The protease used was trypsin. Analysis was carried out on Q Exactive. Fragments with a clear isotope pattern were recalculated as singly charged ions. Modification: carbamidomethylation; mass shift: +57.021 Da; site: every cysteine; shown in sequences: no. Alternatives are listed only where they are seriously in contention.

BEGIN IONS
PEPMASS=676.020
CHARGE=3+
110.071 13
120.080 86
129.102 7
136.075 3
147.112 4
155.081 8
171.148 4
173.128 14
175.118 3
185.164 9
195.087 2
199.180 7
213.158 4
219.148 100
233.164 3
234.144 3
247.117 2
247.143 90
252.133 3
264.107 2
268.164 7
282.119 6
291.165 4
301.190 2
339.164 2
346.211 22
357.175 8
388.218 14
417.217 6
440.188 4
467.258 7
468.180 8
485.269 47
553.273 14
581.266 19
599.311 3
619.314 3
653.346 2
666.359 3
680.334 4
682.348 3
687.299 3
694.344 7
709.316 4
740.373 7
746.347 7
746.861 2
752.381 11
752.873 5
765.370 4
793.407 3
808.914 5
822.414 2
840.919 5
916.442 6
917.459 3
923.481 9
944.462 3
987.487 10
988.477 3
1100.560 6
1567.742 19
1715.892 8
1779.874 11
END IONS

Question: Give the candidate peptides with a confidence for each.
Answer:
1. VFVLGESGHIAGIM[Oxidation]NPPGSK (prob. 99%)

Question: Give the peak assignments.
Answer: 110.071 immonium H, 120.080 immonium F, 129.102 y1-H2O, 147.112 y1, 155.081 PG internal, 185.164 VL-CO internal, 195.087 GH internal, 213.158 VL internal, 219.148 a2, 234.144 y2, 247.143 b2, 252.133 PPG internal, 264.107 SGH-H2O internal, 282.119 SGH internal, 291.165 y3, 339.164 PPGS internal, 346.211 b3, 388.218 y4, 467.258 y5-H2O, 485.269 y5, 599.311 y6, 619.314 y12^2, 682.348 y14-H2O^2, 746.347 y7, 746.861 y15-H2O^2, 808.914 y17-CH4SO^2, 840.919 y17^2, 916.442 y9, 987.487 y10, 1100.560 y11, 1567.742 y16, 1715.892 y18-CH4SO, 1779.874 y18